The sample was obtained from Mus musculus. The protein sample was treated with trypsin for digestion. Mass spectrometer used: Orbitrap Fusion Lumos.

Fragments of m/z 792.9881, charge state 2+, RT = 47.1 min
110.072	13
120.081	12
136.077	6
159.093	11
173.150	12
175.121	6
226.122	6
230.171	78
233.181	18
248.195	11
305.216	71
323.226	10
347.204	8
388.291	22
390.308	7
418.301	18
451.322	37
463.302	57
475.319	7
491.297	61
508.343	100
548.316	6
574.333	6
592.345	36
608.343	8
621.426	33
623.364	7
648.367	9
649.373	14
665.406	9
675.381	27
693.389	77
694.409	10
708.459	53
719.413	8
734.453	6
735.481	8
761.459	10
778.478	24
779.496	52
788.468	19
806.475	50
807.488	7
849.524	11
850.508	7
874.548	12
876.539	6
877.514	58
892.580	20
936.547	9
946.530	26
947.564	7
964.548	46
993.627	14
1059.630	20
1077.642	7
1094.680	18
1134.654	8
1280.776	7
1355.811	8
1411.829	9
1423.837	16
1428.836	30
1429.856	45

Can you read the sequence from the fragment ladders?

The precursor at m/z 792.9881 with charge 2+ has a neutral mass of 1583.962 Da.

y ladder, read from the C-terminal end, beginning with water plus a proton (19.018):
y1 451.322: +432.304 = K(+304.21)
y2 508.343: +57.021 = G
y3 621.426: +113.083 = L/I
y4 708.459: +87.033 = S
y5 779.496: +71.037 = A
y6 892.580: +113.084 = L/I
y7 993.627: +101.047 = T
y8 1094.680: +101.053 = T
The whole peptide (MH+) lies 490.29 above the last y ion, matching W with the terminal +304.21

The b-ion series, read from the N-terminus, with a start of 1.007 (one proton):
b1 491.297: +490.290 = W with the terminal +304.21
b2 592.345: +101.048 = T
b3 693.389: +101.044 = T
b4 806.475: +113.086 = L/I
b5 877.514: +71.039 = A
b6 964.548: +87.034 = S
b7 1077.642: +113.094 = L/I
b8 1134.654: +57.012 = G
Step from the last b ion to MH+ less water: 432.30 = K(+304.21)

The matching sequence is [TMTpro]-WTTLASIGK[TMTpro], which has a calculated mass of 1583.953 Da. Caveat: nothing in these steps tells L from I.

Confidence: 0.99
What each peak is: 159.09: imm(W); 305.22: whole tag; 451.32: y1; 463.30: a1; 491.30: b1; 508.34: y2; 574.33: b2-18; 592.35: b2; 621.43: y3; 665.41: a3; 675.38: b3-18; 693.39: b3; 708.46: y4; 778.48: a4; 779.50: y5; 788.47: b4-18; 806.48: b4; 849.52: a5; 877.51: b5; 892.58: y6; 936.55: a6; 946.53: b6-18; 964.55: b6; 993.63: y7; 1059.63: b7-18; 1077.64: b7; 1094.68: y8; 1134.65: b8